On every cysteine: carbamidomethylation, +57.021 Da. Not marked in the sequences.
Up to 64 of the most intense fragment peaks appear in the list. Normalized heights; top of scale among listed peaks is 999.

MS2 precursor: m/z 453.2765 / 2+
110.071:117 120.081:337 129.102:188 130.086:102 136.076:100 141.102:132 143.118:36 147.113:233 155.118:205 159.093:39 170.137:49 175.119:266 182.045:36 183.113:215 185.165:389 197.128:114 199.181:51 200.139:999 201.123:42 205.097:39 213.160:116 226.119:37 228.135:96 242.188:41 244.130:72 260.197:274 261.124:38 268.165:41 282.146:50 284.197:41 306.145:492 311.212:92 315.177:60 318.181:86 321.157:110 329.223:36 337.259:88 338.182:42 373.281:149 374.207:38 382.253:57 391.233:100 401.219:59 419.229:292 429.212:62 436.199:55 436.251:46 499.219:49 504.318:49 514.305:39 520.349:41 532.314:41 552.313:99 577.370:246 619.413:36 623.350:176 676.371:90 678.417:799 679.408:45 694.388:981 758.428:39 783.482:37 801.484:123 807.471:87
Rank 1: NITGFLLK (prob. 99%)
Formula: C43H72N10O11
Monoisotopic mass: 904.5382 Da
Error: +0.3 ppm
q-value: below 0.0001
Measured neutral mass: 904.538 Da
Annotated peaks: 120.081 immonium F, 129.102 y1-H2O, 130.086 y1-NH3, 147.113 y1, 200.139 a2, 228.135 b2, 242.188 y2-H2O, 260.197 y2, 306.145 internal-TGF, 318.181 internal-GFL, 373.281 y3, 419.229 internal-ITGF, 520.349 y4, 577.370 y5, 678.417 y6

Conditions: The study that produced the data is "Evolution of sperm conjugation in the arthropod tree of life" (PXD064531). The protease used was trypsin. Spectra were acquired on Orbitrap Fusion Lumos.